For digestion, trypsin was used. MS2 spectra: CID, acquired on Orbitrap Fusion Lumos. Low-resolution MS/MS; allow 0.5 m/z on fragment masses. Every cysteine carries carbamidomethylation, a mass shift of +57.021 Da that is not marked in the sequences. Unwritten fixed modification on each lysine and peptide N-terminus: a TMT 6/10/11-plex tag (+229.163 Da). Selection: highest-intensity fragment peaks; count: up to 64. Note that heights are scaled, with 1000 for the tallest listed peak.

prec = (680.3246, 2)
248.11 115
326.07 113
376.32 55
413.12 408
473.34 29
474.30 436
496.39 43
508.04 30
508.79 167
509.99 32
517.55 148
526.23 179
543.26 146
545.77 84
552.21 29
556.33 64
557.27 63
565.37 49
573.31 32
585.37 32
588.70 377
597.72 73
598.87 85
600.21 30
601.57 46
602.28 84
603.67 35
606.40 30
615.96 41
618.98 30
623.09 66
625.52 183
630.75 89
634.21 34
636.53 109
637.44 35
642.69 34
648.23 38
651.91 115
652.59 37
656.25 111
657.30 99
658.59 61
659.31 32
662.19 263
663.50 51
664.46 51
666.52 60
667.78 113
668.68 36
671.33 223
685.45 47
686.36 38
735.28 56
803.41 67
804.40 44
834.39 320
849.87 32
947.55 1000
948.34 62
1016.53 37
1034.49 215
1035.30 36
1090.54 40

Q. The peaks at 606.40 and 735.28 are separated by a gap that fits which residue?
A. The observed gap, 128.88, agrees with the residue mass of glutamate (E), 129.04.

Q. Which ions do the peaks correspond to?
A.
326.07,y(2)
413.12,y(3)
473.34,b(2)-H2O
474.30,b(2)-NH3
526.23,y(4)
606.40,b(3)
671.33,parent-H2O 2+
735.28,b(4)
834.39,b(5)
947.55,b(6)
1034.49,b(7)
1035.30,b(7) iso1

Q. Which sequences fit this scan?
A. NFDEVISCF
Conf.: 99%

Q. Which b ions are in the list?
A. b3, b4, b5, b6 and b7.